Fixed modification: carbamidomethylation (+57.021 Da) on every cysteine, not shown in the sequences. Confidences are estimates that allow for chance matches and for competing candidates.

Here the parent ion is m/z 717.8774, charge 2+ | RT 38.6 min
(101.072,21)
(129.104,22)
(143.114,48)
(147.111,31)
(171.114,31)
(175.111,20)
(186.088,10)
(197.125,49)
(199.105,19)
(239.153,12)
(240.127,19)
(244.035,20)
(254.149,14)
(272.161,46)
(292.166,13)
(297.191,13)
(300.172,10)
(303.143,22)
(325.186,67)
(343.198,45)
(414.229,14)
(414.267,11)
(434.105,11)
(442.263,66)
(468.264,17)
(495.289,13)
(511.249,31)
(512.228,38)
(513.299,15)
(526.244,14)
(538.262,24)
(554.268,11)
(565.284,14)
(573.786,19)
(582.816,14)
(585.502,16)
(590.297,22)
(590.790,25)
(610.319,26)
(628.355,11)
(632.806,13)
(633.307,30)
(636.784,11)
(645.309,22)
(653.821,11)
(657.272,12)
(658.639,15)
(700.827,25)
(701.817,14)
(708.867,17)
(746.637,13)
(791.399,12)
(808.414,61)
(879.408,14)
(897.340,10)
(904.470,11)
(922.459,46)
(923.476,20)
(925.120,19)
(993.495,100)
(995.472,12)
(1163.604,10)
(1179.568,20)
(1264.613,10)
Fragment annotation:
993.495	y_9
325.186	b_4-H2O
442.263	b_5
808.414	y_7
922.459	y_8
272.161	b_3
343.198	b_4
147.111	y_1
511.249	y_4
171.114	b_2
610.319	y_5
199.105	PT internal
573.786	y_11-NH3++
708.867	p-H2O++
513.299	b_6
254.149	b_3-H2O
495.289	b_6-H2O
292.166	y_2-H2O
791.399	y_7-NH3
414.267	a_5
1163.604	y_11
186.088	AN internal
Plausible peptides:
* AVTAVANPTVNSYK 99%
Modified residues: none
Formula: C63H103N17O21
Calculated monoisotopic mass: 1433.7514 Da
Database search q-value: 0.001
Organism: Haloferax mediterranei
Neutral mass: 1433.740 Da
Stretches of unproven order: A1-V2, P8-T9, N11-Y13

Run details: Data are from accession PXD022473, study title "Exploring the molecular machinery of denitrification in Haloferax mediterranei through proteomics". Source organism: Haloferax mediterranei ATCC 33500. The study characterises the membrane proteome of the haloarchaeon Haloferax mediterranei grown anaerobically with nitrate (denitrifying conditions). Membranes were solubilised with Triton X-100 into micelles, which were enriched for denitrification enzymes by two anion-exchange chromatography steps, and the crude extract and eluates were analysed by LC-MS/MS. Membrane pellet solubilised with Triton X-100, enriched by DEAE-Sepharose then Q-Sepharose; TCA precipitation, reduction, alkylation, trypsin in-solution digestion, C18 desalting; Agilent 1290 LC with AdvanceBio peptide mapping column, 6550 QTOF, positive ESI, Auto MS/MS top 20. Experimental condition: strain: R-4 (ATCC 33500); material: membrane fraction (detergent micelles); genotype: wild type; treatment: anaerobic with 50 mM nitrate (denitrifying); time: 6 days anaerobic incubation; medium: 20% salt water with 0.5% yeast extract; extract: Triton X-100 solubilised membrane proteins; method: reversed-phase peptide LC, positive ESI QTOF, Auto MS/MS. The peptides result from digestion with trypsin. The method of fragmentation was CID.